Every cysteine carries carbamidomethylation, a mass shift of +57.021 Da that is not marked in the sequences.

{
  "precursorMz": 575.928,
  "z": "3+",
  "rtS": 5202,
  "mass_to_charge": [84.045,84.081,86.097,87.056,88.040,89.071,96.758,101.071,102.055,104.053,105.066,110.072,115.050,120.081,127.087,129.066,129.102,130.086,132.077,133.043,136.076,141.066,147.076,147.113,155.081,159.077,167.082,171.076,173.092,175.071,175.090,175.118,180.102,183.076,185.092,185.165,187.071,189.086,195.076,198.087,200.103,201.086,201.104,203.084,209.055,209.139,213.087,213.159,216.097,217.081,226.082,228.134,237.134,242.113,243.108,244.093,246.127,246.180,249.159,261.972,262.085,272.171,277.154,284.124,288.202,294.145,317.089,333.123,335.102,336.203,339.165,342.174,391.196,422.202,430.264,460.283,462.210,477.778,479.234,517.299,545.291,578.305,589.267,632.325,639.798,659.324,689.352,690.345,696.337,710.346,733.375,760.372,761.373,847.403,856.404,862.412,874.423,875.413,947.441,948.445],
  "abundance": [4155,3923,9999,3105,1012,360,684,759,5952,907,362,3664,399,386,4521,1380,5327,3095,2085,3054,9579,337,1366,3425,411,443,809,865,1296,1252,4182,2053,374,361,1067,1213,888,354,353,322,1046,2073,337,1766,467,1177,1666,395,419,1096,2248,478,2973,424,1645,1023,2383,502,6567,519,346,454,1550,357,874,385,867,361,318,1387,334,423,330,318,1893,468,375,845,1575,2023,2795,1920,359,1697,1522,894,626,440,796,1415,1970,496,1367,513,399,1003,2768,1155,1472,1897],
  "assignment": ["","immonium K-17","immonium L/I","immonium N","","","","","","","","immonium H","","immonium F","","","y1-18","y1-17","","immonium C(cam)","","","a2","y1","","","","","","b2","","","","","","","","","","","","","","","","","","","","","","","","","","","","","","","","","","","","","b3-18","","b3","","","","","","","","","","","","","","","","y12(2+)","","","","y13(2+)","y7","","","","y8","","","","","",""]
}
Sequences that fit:
1) SSCITCAVHGNFSGTK [90%]
Modified residues: only the fixed ones
Matched intensity: 28%
Probable second peptide in the scan: NQVHVPDAETDSPSVK, charge 3, m/z 574.95; its peaks: 243.108 [b2] | 246.180 [y2] | 342.174 [b3] | 430.264 [y4] | 479.234 [b4] | 517.299 [y5] | 578.305 [b5] | 632.325 [y6] | 733.375 [y7] | 862.412 [y8]

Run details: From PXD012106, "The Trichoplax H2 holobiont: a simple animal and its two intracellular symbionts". The sample comes from Trichoplax sp. H2. Sample details: material: whole animals. Proteins were cut into peptides with trypsin. Instrument and fragmentation method: Q Exactive, HCD.